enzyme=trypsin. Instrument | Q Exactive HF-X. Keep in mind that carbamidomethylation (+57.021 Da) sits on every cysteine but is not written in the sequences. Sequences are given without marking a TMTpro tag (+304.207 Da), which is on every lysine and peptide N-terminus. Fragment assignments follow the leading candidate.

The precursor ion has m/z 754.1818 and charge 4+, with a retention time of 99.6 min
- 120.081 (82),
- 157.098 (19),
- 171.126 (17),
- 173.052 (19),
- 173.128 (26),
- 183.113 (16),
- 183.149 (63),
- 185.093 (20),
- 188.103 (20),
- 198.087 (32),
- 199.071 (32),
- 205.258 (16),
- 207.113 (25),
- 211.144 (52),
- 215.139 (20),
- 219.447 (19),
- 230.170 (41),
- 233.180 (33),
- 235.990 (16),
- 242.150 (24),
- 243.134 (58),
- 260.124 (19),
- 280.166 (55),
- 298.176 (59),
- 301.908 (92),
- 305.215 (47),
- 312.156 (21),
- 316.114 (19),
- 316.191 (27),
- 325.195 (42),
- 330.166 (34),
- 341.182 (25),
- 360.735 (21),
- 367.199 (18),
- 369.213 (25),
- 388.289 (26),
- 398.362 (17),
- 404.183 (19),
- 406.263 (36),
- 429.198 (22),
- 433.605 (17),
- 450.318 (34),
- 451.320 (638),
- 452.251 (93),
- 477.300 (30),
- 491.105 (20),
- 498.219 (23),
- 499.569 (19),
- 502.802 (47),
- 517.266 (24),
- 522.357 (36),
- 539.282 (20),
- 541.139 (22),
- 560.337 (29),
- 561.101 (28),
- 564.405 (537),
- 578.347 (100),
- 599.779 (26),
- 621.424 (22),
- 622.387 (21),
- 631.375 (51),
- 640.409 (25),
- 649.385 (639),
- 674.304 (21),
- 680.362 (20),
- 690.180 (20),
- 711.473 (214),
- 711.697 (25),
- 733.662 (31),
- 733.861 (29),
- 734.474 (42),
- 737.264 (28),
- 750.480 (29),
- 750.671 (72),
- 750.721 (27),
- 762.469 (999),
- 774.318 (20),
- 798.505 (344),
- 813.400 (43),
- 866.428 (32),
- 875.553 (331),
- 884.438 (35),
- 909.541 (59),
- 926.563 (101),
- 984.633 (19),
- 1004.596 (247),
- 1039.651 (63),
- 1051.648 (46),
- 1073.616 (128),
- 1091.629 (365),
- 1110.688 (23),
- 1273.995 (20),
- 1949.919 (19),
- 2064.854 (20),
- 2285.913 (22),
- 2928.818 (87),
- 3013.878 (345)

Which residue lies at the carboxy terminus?
K, that is, lysine.

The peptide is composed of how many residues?
The peptide has 23 residues.

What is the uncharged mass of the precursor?
3012.698 Da [(m/z − 1.00728) × 4].

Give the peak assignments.
y1: 451.320
y2: 564.405
y3: 711.473
y4: 798.505
y5: 926.563
y6: 1039.651
y7: 1110.688
b1: 406.263
b2: 477.300
b3: 578.347
b4: 649.385
b5: 762.469
b6: 875.553
b7: 1004.596
b8: 1091.629
y5-NH3: 909.541
b3-H2O: 560.337
b4-H2O: 631.375
b8-H2O: 1073.616
a5: 734.474
int. SP-CO: 157.098
int. PL-CO: 183.149
int. SP: 185.093
int. PL: 211.144
int. LE-CO: 215.139
int. LQ: 242.150
int. LE: 243.134
int. SAT: 260.124
int. SPL-H2O: 280.166
int. SPL: 298.176
int. LES-H2O: 312.156
int. EDA: 316.114
int. LES: 330.166
int. PLSA: 369.213
int. EDAL: 429.198
imm(F): 120.081
tag ion: 305.215

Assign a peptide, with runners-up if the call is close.
  TATALLESPLSATVEDALQSFLK | confident, 99%

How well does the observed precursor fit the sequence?
The m/z should be 754.1793 in theory, so the error is +3.3 ppm.

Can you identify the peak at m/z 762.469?
m/z 762.469 represents b5, namely the first 5 residues (TATAL), charge 1+.

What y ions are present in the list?
y1, y2, y3, y4, y5, y6 and y7.

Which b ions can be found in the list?
b1, b2, b3, b4, b5, b6, b7 and b8.